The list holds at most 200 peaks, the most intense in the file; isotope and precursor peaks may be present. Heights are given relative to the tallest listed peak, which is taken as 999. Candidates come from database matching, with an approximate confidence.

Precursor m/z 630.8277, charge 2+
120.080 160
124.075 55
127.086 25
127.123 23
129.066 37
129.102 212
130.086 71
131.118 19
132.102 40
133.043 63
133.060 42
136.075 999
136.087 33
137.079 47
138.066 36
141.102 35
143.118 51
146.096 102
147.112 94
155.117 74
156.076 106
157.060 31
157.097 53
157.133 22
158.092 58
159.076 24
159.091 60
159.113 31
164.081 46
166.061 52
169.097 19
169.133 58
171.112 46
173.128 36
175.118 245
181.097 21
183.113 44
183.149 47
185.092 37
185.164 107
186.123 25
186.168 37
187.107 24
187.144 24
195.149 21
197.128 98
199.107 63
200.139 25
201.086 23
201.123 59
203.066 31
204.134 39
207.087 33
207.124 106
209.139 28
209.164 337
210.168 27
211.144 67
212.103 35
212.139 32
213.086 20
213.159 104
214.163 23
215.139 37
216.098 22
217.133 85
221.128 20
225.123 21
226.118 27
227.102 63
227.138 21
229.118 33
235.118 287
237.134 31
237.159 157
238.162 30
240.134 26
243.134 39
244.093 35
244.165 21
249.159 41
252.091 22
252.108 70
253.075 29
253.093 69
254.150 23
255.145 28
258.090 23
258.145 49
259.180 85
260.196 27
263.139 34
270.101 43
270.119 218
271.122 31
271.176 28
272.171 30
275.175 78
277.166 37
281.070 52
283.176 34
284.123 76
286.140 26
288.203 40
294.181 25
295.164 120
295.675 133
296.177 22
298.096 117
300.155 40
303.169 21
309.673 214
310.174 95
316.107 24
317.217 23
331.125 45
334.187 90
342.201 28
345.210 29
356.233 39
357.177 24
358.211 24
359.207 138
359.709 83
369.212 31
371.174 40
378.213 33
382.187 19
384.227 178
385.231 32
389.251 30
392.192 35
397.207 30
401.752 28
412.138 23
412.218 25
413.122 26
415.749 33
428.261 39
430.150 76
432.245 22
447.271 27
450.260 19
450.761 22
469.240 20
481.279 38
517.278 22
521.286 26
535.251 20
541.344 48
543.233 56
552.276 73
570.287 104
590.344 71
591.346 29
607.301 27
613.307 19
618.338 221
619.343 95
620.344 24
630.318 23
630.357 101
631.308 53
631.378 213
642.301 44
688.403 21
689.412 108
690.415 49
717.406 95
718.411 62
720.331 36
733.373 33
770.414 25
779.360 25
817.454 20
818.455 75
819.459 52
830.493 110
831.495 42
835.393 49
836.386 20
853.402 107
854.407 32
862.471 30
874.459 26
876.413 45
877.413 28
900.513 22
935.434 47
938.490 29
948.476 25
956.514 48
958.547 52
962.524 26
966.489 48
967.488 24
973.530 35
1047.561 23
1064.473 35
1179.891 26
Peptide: (+26)-KQEGTPEGLYL
P(correct): 0.40
Fragment ions: 127.123 [a_1]; 132.102 [y_1]; 136.075 [imm(Y)]; 137.079 [imm(Y) M+1]; 155.117 [b_1]; 283.176 [b_2]; 284.123 [internal-PEG]; 295.164 [y_2]; 300.155 [internal-EGL]; 384.227 [a_3]; 385.231 [a_3 M+1]; 397.207 [internal-PEGL]; 412.218 [b_3]; 469.240 [b_4]; 552.276 [b_5-H2O]; 570.287 [b_5]; 779.360 [b_7-NH3]; 835.393 [b_8-H2O]; 853.402 [b_8]; 854.407 [b_8 M+1]; 938.490 [a_9]; 948.476 [b_9-H2O]; 966.489 [b_9]; 967.488 [b_9 M+1]

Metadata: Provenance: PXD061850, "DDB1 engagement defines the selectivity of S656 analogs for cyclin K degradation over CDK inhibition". Sample origin: Homo sapiens. Sample conditions: strain: OCI-AML5; material: cells. Enzymatic digestion was performed using trypsin. How were the spectra acquired? On Q Exactive HF, using HCD.